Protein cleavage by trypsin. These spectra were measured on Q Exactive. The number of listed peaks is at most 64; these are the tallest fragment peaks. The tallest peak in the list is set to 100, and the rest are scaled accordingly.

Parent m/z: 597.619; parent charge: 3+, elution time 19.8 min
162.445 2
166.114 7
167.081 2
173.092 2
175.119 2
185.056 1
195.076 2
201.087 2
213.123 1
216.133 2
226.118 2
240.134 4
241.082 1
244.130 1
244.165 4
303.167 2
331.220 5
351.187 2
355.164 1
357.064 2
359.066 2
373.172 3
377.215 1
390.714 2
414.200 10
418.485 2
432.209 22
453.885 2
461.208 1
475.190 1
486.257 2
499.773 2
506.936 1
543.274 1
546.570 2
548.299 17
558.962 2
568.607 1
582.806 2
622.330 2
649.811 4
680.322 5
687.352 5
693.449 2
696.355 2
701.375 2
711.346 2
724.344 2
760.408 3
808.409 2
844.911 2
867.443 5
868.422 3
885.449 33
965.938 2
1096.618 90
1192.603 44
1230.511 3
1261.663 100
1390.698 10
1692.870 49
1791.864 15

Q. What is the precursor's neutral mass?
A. 1789.835 Da; that is (m/z − 1.00728) times 3.

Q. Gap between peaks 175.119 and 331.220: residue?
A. The step is 156.101; arginine (R) has residue mass 156.101 and matches it.

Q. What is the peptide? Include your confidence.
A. SSKEPS(ph)PIPSPSADRR (firm)

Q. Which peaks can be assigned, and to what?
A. 166.114 (y2++) | 175.119 (y1+) | 216.133 (internal SK) | 303.167 (b3+) | 331.220 (y2+) | 351.187 (y6++) | 414.200 (b4-H2O+) | 432.209 (b4+) | 499.773 (y9++) | 548.299 (y10++) | 568.607 (y15+++) | 582.806 (y11-H3PO4++) | 680.322 (y12++) | 701.375 (y6+) | 867.443 (y8-H2O+) | 868.422 (y8-NH3+) | 885.449 (y8+) | 1261.663 (y12-H3PO4+) | 1390.698 (y13-H3PO4+)